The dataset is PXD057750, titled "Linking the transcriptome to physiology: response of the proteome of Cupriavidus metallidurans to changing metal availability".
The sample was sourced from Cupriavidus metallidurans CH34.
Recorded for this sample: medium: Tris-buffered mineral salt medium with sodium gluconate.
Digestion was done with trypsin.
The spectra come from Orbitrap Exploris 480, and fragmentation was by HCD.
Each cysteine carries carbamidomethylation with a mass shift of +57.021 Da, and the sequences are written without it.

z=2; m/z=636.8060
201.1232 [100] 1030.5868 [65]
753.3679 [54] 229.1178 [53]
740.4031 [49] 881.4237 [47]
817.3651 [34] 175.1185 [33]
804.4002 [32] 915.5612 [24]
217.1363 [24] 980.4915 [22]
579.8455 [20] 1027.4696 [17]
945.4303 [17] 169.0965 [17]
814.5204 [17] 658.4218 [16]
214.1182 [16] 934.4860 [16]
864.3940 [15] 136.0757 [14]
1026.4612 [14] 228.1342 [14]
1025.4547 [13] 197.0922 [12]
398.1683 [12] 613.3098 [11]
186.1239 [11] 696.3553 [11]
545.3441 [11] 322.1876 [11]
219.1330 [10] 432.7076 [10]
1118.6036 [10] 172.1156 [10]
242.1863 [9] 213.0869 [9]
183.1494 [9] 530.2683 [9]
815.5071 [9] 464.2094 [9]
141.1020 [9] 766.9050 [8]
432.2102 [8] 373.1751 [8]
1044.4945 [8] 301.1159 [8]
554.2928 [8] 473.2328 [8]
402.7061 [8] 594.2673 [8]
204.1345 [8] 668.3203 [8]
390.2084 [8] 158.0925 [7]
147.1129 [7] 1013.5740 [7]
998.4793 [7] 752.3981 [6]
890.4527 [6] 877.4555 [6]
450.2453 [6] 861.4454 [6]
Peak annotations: [(136.0757, "imm. Y"), (158.0925, "y(1)-NH3"), (175.1185, "y(1)"), (201.1232, "a(2)"), (229.1178, "b(2)"), (322.1876, "y(2)"), (450.2453, "y(3)"), (613.3098, "y(4)"), (753.3679, "y(6)-CH4SO"), (817.3651, "y(6)"), (881.4237, "y(7)-CH4SO"), (945.4303, "y(7)"), (980.4915, "y(8)-CH4SO"), (1027.4696, "y(8)-NH3"), (1044.4945, "y(8)")]
Putative IDs:
- DIVQGM(ox)YQFR (confidence 0.99)
Chemical formula: C56H85N15O17S
Explained intensity: 41%
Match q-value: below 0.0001
Taxon: Cupriavidus metallidurans
Residues the ladder does not order: D1-I2, G5-M6